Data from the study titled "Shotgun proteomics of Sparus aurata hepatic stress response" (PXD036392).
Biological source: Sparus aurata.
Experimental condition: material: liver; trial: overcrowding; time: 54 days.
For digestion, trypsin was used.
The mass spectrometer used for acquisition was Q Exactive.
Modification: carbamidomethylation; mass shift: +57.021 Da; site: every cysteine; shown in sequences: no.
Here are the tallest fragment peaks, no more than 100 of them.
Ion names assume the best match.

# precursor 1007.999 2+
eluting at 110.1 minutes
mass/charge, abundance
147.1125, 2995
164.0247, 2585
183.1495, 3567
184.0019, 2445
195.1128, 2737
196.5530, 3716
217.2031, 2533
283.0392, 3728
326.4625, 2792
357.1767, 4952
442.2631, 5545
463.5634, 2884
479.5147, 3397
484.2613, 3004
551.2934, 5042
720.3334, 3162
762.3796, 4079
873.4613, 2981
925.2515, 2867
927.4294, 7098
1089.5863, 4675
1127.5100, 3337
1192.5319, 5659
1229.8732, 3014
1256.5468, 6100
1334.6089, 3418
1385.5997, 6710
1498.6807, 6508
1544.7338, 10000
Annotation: y4 551.2934 | y8 927.4294 | y10 +AE 1127.5100 | y11 +E 1256.5468 | y12 +E 1385.5997 | y13 +L 1498.6807
Suggested sequence: KLFQLEEAEGGFDQFTR (good)
Mods: none | Formula: C91H135N23O29 | Intensity explained: 29% | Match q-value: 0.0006 | Protein: 1,4-alpha-glucan branching enzyme (GBE1, A0A671V463) | Location: 40-56 | Taxon: Sparus aurata | Measured neutral mass: 2013.983 Da | Stretches of unproven order: K1-Q4, A8-E9, G10-D13, Q14-R17